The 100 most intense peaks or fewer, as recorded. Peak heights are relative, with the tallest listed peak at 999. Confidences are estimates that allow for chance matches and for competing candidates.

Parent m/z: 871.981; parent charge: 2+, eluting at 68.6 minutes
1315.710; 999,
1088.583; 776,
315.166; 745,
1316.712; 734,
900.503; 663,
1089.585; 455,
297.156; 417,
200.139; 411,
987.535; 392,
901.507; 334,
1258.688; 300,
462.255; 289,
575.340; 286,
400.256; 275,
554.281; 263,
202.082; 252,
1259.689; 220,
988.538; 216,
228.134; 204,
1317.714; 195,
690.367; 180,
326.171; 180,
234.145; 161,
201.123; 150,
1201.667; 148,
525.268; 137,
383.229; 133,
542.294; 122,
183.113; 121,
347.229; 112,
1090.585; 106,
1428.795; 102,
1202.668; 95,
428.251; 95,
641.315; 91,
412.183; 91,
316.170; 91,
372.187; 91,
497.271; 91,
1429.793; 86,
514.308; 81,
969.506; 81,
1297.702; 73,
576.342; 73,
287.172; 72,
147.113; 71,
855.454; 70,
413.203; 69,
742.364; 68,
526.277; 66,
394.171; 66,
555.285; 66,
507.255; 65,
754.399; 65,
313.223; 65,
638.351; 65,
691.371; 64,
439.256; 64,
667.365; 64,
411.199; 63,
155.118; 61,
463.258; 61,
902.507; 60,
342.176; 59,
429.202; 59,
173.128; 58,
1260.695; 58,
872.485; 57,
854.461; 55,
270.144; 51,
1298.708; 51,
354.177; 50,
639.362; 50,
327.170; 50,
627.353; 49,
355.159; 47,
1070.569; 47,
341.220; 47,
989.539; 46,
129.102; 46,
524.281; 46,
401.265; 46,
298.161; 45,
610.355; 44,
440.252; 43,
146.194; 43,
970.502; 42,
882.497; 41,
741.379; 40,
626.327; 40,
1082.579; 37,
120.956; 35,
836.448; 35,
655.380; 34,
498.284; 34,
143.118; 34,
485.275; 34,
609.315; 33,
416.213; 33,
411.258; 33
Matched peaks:
m/z 129.10: y1-H2O+
m/z 147.11: y1+
m/z 173.13: a2+
m/z 183.11: b2-H2O+
m/z 200.14: int NI-CO
m/z 201.12: b2+
m/z 202.08: int SN
m/z 228.13: int NI
m/z 234.15: y2+
m/z 287.17: a3+
m/z 297.16: b3-H2O+
m/z 298.16: b3-H2O+ 13C
m/z 315.17: b3+
m/z 316.17: b3+ 13C
m/z 326.17: int PLD
m/z 341.22: int IGGI
m/z 342.18: int NIGG
m/z 347.23: y3+
m/z 372.19: int SNIG
m/z 400.26: a4+
m/z 413.20: int SPLD
m/z 428.25: b4+
m/z 439.26: int PLDI
m/z 462.26: y4+
m/z 463.26: y4+ 13C
m/z 485.28: b5+
m/z 524.28: b6-H2O+
m/z 525.27: b6-NH3+
m/z 526.28: b6-NH3+ 13C
m/z 542.29: b6+
m/z 554.28: int PLDID
m/z 555.29: int PLDID 13C
m/z 575.34: y5+
m/z 576.34: y5+ 13C
m/z 638.35: b7-NH3+
m/z 655.38: b7+
m/z 667.37: int PLDIDL
m/z 690.37: y6+
m/z 691.37: y6+ 13C
m/z 882.50: y8-H2O+
m/z 900.50: y8+
m/z 901.51: y8+ 13C
m/z 902.51: y8+ 13C2
m/z 987.54: y9+
m/z 988.54: y9+ 13C
m/z 989.54: y9+ 13C2
m/z 1070.57: y10-H2O+
m/z 1088.58: y10+
m/z 1089.59: y10+ 13C
m/z 1090.59: y10+ 13C2
m/z 1201.67: y11+
m/z 1202.67: y11+ 13C
m/z 1258.69: y12+
m/z 1259.69: y12+ 13C
m/z 1260.70: y12+ 13C2
m/z 1297.70: y13-H2O+
m/z 1298.71: y13-H2O+ 13C
m/z 1315.71: y13+
m/z 1316.71: y13+ 13C
m/z 1317.71: y13+ 13C2
m/z 1428.80: y14+
m/z 1429.79: y14+ 13C
Putative peptide: ISNIGGITSPLDIDLSK - 0.99
PTMs: none; Calculated monoisotopic mass: 1741.9462 Da; Measured neutral mass: 1741.947 Da; Stretches of unproven order: I1-S2, P10-L11

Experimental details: Experimental condition: organism: Metallosphaera javensis; material: whole cells; treatment: none (host monoculture). The enzyme used for digestion was trypsin. Mass spectrometer: Orbitrap Exploris 480. Fragmentation method: HCD.